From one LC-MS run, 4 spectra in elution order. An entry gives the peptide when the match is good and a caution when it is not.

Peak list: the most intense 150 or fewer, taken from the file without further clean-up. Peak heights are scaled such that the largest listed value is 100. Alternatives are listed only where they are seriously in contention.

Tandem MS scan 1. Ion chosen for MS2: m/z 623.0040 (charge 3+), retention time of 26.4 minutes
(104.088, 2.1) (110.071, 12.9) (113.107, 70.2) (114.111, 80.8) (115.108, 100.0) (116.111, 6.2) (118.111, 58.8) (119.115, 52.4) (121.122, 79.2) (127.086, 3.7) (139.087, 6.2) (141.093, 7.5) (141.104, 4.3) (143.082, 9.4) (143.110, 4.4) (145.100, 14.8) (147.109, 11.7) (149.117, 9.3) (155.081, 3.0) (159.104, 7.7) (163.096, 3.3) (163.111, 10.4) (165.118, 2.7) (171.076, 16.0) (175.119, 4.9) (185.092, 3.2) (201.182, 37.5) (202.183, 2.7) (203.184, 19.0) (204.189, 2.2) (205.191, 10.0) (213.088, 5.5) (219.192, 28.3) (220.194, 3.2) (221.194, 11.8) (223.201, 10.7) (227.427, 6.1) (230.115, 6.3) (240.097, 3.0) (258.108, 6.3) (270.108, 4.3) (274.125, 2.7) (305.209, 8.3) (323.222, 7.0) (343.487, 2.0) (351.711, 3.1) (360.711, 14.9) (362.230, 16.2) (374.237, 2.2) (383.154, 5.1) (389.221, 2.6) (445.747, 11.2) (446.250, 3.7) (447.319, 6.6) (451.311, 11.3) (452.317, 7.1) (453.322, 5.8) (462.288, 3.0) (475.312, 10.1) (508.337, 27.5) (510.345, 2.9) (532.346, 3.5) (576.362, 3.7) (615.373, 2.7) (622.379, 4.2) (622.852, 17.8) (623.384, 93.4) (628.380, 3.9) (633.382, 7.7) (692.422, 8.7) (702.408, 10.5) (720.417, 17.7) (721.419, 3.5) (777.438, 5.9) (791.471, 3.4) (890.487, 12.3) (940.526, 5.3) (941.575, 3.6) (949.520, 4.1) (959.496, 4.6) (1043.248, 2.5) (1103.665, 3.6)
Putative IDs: {"[iTRAQ8plex]-GLTGSP[Oxidation]GSP[Oxidation]GPDGK[iTRAQ8plex]": "moderate, 65%"}
Peak labels: reporter 113.107 | reporter 114.111 | reporter 115.108 | reporter 116.111 | reporter 118.111 | reporter 119.115 | reporter 121.122 | GSP[Oxidation]-H2O internal 240.097 | GSP[Oxidation] internal 258.108 | GPD internal 270.108 | intact tag 305.209 | y4-H2O(2+) 351.711 | y4(2+) 360.711 | b1 362.230 | P[Oxidation]GPD internal 383.154 | y5(2+) 389.221 | y6(2+) 445.747 | y6(2+) 13C 446.250 | a2 447.319 | y1 451.311 | y1 13C 452.317 | b2 475.312 | y2 508.337 | b3 576.362 | b4-H2O 615.373 | b4 633.382 | a5 692.422 | b5-H2O 702.408 | b5 720.417 | b5 13C 721.419 | y5 777.438 | b7 890.487 | b8-H2O 959.496

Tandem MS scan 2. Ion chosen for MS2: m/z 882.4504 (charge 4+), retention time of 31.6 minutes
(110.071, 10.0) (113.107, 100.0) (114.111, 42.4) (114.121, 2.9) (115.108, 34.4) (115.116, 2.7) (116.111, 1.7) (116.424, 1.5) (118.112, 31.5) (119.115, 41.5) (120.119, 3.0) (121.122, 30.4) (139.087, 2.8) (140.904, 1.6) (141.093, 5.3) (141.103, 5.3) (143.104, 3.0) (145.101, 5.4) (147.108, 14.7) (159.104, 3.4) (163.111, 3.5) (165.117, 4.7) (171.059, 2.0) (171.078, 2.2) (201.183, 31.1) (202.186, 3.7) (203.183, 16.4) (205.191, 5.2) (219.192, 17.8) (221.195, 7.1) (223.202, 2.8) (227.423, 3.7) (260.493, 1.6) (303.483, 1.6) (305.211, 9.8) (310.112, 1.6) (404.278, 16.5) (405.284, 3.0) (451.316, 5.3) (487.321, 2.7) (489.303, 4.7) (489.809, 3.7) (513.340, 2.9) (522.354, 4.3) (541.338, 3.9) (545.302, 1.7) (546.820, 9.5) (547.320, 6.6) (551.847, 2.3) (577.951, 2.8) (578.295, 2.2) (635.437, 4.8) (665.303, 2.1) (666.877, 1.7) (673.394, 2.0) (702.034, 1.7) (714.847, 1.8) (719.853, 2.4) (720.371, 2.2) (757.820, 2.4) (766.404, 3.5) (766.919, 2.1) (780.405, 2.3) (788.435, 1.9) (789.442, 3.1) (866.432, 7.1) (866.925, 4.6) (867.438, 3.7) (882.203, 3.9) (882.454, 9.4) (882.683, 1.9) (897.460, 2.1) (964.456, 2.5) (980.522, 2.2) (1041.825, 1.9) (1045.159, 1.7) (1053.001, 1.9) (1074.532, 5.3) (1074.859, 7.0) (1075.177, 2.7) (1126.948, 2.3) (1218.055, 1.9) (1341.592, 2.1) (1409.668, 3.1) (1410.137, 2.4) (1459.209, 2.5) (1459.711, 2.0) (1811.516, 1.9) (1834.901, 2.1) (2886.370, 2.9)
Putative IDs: {"[iTRAQ8plex]-VHK[iTRAQ8plex]EC[Carbamidomethyl]C[Carbamidomethyl]HGDLLEC[Carbamidomethyl]ADDRADLAK[iTRAQ8plex] picked at isotope +2": "very high, 99%"}
Modifications: an iTRAQ 8-plex tag on the N-terminus, an iTRAQ 8-plex tag on K3, carbamidomethylation on C5, carbamidomethylation on C6, carbamidomethylation on C13 and an iTRAQ 8-plex tag on K22
Elemental formula: C126[13C]21H242N43[15N]3O47S3
Monoisotopic mass: 3523.7738 Da
Peak labels: immonium H 110.071 | reporter 113.107 | reporter 114.111 | reporter 114.121 | reporter 115.108 | reporter 115.116 | reporter 116.111 | reporter 118.112 | reporter 119.115 | reporter 120.119 | reporter 121.122 | intact tag 305.211 | HGD internal 310.112 | b1 404.278 | b1 13C 405.284 | y1 451.316 | b3(2+) 487.321 | y6(2+) 489.303 | y6(2+) 13C 489.809 | a2 513.340 | y2 522.354 | b2 541.338 | y7(2+) 546.820 | y7(2+) 13C 547.320 | b4(2+) 551.847 | b9(3+) 577.951 | y3 635.437 | y10(2+) 719.853 | b7(2+) 780.405 | b9(2+) 866.432 | y13(2+) 897.460

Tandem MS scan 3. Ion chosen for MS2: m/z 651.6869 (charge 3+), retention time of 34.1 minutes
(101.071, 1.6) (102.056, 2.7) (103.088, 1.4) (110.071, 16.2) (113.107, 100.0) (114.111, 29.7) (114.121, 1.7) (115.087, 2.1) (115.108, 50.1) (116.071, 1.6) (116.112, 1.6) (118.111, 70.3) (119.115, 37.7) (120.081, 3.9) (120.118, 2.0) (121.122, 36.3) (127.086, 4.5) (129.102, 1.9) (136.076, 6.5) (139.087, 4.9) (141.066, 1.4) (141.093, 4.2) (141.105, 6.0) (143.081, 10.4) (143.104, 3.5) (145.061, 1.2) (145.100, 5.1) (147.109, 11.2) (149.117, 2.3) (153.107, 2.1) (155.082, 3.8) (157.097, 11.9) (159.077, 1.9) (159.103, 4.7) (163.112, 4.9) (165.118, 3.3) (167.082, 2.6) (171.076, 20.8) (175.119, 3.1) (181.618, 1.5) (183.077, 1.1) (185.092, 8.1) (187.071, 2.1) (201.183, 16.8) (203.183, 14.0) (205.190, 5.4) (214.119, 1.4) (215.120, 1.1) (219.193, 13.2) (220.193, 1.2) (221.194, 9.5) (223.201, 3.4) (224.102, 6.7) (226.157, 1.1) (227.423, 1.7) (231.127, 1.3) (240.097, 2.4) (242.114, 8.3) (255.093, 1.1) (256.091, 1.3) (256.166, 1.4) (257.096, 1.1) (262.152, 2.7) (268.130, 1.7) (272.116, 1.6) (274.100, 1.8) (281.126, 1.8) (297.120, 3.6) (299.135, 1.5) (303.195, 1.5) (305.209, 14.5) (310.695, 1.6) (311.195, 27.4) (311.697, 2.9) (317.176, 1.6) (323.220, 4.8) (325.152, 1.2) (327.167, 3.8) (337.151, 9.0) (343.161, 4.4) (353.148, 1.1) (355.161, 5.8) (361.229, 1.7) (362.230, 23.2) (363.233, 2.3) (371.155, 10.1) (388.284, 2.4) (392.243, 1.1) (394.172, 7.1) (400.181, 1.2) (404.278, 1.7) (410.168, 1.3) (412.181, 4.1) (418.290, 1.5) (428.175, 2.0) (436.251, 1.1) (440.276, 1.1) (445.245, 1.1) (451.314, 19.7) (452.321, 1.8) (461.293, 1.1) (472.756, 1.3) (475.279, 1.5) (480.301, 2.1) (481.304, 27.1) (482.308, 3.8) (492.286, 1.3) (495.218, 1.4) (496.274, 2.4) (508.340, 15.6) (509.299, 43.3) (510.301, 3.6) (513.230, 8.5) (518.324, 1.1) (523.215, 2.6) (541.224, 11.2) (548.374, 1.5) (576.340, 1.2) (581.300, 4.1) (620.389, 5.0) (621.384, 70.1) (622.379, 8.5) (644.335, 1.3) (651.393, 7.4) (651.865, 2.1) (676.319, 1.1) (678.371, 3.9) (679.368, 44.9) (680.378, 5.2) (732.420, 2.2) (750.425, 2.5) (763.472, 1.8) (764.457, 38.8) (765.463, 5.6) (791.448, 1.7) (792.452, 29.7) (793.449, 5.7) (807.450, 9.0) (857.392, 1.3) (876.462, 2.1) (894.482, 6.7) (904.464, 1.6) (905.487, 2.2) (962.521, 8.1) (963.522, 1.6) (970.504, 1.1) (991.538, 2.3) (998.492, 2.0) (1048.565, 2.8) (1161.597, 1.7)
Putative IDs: {"[iTRAQ8plex]-GFP[Oxidation]GLP[Oxidation]GPSGEP[Oxidation]GK[iTRAQ8plex]": "moderate, 75%"}
Peak labels: immonium E 102.056 | reporter 113.107 | reporter 114.111 | reporter 114.121 | reporter 115.108 | reporter 116.112 | reporter 118.111 | reporter 119.115 | reporter 120.118 | reporter 121.122 | GP-CO internal 127.086 | P[Oxidation]G-CO internal 143.081 | SG internal 145.061 | GP internal 155.082 | PS-CO internal 157.097 | GE-CO internal 159.077 | PS-H2O internal 167.082 | P[Oxidation]G internal 171.076 | PS internal 185.092 | GE internal 187.071 | GPS-H2O internal 224.102 | y1(2+) 226.157 | GPS internal 242.114 | SGE-H2O internal 256.091 | SGE internal 274.100 | GPSG internal 299.135 | intact tag 305.209 | y3(2+) 311.195 | y3(2+) 13C 311.697 | P[Oxidation]GPS internal 355.161 | b1 362.230 | b1 13C 363.233 | PSGE internal 371.155 | P[Oxidation]GPSG internal 412.181 | y1 451.314 | y1 13C 452.321 | a2 481.304 | a2 13C 482.308 | y7(2+) 496.274 | y2 508.340 | b2 509.299 | b2 13C 510.301 | P[Oxidation]GPSGE internal 541.224 | y9(2+) 581.300 | y3 621.384 | b4 679.368 | b4 13C 680.378 | y4-H2O 732.420 | y4 750.425 | a5 764.457 | a5 13C 765.463 | b5 792.452 | b5 13C 793.449 | y5 807.450 | y6-H2O 876.462 | y6 894.482 | b6 905.487 | b7 962.521 | b7 13C 963.522 | y7 991.538 | y8 1048.565 | y9 1161.597

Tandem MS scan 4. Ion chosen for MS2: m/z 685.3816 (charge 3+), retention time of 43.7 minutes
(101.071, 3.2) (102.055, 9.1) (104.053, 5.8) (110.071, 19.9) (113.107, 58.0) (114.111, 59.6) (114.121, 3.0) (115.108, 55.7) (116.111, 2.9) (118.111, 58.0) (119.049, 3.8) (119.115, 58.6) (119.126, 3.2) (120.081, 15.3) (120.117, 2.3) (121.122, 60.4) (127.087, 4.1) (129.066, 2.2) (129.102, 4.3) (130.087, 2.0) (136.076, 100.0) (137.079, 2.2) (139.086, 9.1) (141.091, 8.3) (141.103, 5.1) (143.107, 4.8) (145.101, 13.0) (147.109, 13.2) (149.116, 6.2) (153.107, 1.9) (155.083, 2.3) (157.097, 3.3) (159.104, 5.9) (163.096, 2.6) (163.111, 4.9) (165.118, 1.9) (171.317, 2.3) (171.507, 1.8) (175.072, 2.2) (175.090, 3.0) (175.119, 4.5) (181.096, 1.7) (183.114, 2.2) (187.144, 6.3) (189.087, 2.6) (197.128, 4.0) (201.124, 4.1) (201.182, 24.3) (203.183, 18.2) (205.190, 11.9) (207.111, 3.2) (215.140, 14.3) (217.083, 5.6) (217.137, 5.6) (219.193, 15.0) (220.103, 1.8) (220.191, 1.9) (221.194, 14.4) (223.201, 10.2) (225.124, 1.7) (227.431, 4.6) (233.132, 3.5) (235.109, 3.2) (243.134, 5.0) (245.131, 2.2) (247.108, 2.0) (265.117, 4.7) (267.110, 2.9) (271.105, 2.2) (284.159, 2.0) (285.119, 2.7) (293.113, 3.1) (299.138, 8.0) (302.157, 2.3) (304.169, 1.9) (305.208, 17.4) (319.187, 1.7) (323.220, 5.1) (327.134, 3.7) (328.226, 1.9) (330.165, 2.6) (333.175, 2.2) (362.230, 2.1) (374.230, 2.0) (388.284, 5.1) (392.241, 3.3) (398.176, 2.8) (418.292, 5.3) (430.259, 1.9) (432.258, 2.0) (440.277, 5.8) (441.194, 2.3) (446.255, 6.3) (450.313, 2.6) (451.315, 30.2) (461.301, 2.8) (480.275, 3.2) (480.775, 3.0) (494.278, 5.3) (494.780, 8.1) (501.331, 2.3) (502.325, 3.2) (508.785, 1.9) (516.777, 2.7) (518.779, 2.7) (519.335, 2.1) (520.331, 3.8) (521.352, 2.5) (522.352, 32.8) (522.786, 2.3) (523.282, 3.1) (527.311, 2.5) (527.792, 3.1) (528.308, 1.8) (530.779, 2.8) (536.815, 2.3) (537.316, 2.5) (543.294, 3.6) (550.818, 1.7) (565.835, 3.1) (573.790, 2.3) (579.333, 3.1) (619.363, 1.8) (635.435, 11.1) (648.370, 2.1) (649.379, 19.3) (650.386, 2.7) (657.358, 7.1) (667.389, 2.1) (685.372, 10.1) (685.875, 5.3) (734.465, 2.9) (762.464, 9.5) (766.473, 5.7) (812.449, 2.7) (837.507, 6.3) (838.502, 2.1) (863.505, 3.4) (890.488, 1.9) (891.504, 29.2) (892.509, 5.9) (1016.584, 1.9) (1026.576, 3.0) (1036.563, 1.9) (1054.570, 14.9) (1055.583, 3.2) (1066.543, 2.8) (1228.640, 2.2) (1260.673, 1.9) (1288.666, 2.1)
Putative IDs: {"K[iTRAQ8plex]SEIEYYAMLAK[iTRAQ8plex]": "very high, 98%"}
Modifications: an iTRAQ 8-plex tag on K1 and an iTRAQ 8-plex tag on K12
Elemental formula: C80[13C]14H152N20[15N]2O26S
Monoisotopic mass: 2053.1379 Da
Precursor error: -7.3 ppm
Peak labels: immonium E 102.055 | immonium M 104.053 | reporter 113.107 | reporter 114.111 | reporter 114.121 | reporter 115.108 | reporter 116.111 | reporter 118.111 | reporter 119.115 | reporter 120.117 | reporter 121.122 | immonium Y 136.076 | immonium Y 13C 137.079 | intact tag 305.208 | SEI internal 330.165 | b5(2+) 446.255 | y1 451.315 | b2-H2O 502.325 | b6-H2O(2+) 518.779 | b2 520.331 | y2 522.352 | b6(2+) 527.792 | y3 635.435 | b3 649.379 | b3 13C 650.386 | a4 734.465 | b4 762.464 | y4 766.473 | y5 837.507 | a5 863.505 | b5 891.504 | b5 13C 892.509 | a6 1026.576 | b6-H2O 1036.563 | b6 1054.570 | b6 13C 1055.583 | a8 1260.673 | b8 1288.666

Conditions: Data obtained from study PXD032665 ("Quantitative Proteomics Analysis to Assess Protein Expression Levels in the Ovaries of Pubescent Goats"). Taxonomy: Capra hircus. Digestion enzyme: trypsin. For these measurements the instrument was Q Exactive HF.